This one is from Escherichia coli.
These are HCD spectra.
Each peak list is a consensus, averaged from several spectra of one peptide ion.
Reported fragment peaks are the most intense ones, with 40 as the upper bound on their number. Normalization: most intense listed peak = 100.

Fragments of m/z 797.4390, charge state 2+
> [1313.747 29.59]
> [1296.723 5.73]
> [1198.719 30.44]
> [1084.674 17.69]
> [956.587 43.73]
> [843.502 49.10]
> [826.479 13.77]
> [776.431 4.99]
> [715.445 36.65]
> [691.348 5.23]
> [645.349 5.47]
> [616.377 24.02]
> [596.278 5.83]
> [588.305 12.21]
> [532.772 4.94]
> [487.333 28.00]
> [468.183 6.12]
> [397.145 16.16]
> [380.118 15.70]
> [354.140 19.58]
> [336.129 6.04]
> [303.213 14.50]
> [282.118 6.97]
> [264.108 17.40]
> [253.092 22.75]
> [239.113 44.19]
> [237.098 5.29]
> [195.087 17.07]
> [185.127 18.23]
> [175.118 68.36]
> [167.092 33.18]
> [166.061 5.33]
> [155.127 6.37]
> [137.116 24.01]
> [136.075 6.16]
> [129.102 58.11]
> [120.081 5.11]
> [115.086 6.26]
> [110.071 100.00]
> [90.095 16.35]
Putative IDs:
1. [+42.0106]-THDNKLQVEAIKR	confident, 99%
PTMs: acetylation on the N-terminus | Formula: C68H116N22O22 | Source protein: Aspartate carbamoyltransferase regulatory chain (pyrI, P0A7F3) | Residues: 2-14 | Taxon: Escherichia coli | Residues the ladder does not order: T1-H2, A10-I11
Fragment ions:
* 175.118 = y1
* 303.213 = y2
* 487.333 = y4
* 616.377 = y5
* 715.445 = y6
* 843.502 = y7
* 956.587 = y8
* 1084.674 = y9
* 1198.719 = y10
* 1313.747 = y11
* 826.479 = y7-NH3
* 1296.723 = y11-NH3
* 185.127 = AI internal
* 253.092 = HD internal
* 110.071 = immonium H